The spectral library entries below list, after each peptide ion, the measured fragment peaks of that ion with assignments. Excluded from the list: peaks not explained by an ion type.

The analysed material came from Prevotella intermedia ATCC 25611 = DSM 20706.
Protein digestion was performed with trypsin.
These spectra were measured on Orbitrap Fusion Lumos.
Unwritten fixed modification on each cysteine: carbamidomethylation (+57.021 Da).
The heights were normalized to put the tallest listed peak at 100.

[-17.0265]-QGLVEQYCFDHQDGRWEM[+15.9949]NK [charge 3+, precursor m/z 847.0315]
-----
	110.071|18 imm H
	129.102|23 y1-H2O
	159.091|81 imm W
	229.118|21 internal-VE
	254.150|17 a3
	282.145|22 b3
	353.218|100 a4
	381.213|53 b4
	510.257|21 b5
	626.795|15 y10-CH4SO++
	658.795|27 y10++
	716.308|15 y11++
	789.839|17 y12++
	837.857|19 y13-CH4SO++
	838.360|22 y13-CH4SO++ iso1
	869.857|40 y13++
	872.437|17 y7-CH4SO
	919.391|40 y14-CH4SO++
	936.435|25 y7
	942.883|15 y14-NH3++
	951.389|46 y14++
	1006.414|14 y15-H2O++
	1006.906|31 y15-NH3++
	1015.422|22 y15++
	1047.942|27 y16-CH4SO++
	1070.936|21 y16-H2O++
	1071.438|30 y16-H2O++ iso1
	1079.940|40 y16++
	1080.442|61 y16++ iso1
	1179.519|16 y9
-----
P(correct): 0.99

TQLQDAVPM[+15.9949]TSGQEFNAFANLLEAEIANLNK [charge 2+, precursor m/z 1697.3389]
-----
	230.113|100 b2
	242.150|32 internal-QL
	261.155|33 y2
	315.131|27 internal-QDA
	357.178|30 internal-LQD
	428.214|37 internal-LQDA
	471.258|35 b4
	488.284|64 y4
	559.321|92 y5
	568.273|30 b5-H2O
	586.285|47 b5
	639.315|36 b6-H2O
	640.293|27 b6-NH3
	657.320|62 b6
	672.403|76 y6
	756.388|26 b7
	801.447|44 y7
	872.486|46 y8
	1001.524|74 y9
	1114.615|68 y10
	1227.702|43 y11
	1319.651|49 y24++
	1341.736|45 y12
	1412.785|65 y13
	1559.843|44 y14
	1630.865|35 y15
	1892.005|27 y17
-----
P(correct): 0.99

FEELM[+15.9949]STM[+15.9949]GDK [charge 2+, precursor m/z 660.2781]
-----
	102.055|6 imm E
	120.081|70 imm F
	129.102|13 y1-H2O
	130.086|6 y1-NH3
	147.113|14 y1
	249.124|100 a2
	259.093|8 internal-EE
	277.118|89 b2
	319.161|13 y3
	406.161|39 b3
	457.702|6 y8++
	466.197|9 y4
	567.246|12 y5
	590.279|21 y6-CH4SO
	636.267|7 y6-H2O
	654.277|47 y6
	737.314|39 y7-CH4SO
	801.313|36 y7
	850.399|32 y8-CH4SO
	914.397|30 y8
	979.441|48 y9-CH4SO
	1025.431|8 y9-H2O
	1043.439|42 y9
	1108.487|8 y10-CH4SO
	1172.479|9 y10
-----
P(correct): 0.99

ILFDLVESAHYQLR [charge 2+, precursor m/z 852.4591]
-----
	120.081|9 imm F
	175.119|10 y1
	185.165|4 internal-LV-CO
	199.181|44 a2
	213.160|4 internal-LV
	227.176|37 b2
	229.118|8 internal-DL
	261.160|4 internal-LF
	263.103|10 internal-FD
	288.203|6 y2
	328.187|6 internal-DLV
	342.203|8 internal-LVE
	376.187|43 internal-LFD
	416.262|9 y3
	461.276|9 a4
	475.256|6 internal-FDLV
	489.272|32 b4
	502.253|4 y8++
	551.787|7 y9++
	574.360|7 a5
	579.326|19 y4
	602.356|6 b5
	608.330|6 y10++
	665.842|5 y11++
	716.384|27 y5
	739.376|16 y12++
	787.421|20 y6
	795.918|5 y13++
	874.453|54 y7
	985.485|7 y8-H2O
	1003.496|100 y8
	1085.544|4 y9-NH3
	1102.565|78 y9
	1215.648|27 y10
	1330.674|37 y11
	1477.743|37 y12
-----
P(correct): 0.99